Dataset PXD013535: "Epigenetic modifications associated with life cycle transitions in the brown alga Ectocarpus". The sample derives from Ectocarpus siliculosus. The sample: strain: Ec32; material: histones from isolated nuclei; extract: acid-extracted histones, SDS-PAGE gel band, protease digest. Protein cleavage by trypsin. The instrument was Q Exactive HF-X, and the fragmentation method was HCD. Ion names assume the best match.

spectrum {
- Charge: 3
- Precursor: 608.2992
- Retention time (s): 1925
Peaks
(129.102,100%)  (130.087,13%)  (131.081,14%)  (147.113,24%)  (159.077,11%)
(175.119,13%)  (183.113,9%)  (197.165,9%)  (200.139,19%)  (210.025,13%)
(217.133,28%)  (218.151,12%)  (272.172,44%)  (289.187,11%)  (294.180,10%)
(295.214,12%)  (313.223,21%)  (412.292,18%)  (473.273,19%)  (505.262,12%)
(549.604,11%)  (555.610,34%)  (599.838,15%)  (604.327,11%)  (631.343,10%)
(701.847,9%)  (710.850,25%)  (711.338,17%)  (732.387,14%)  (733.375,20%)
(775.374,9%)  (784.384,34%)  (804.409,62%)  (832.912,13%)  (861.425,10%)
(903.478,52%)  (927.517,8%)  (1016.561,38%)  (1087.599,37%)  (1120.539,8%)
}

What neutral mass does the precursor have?
The m/z less the proton mass (1.00728), all multiplied by 3, is 1821.876 Da.

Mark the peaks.
- 147.113: y(1) +K
- 218.151: y(2) +A
- 473.273: y(5) +PTG
- 631.343: y(7) +GT
- 732.387: y(8) +T
- 710.850: y(15)++
- 784.384: y(16)++ +F
- 832.912: y(17)++ +P
- 555.610: y(17)+++
- 159.077: b(2) +GT
- 129.102: y(1)-H2O
- 130.087: y(1)-NH3
- 200.139: y(2)-H2O
- 701.847: y(15)-H2O++
- 775.374: y(16)-H2O++
- 131.081: a(2)

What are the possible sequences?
{"GTPFGDKTGTETGTPTGAK": 0.99}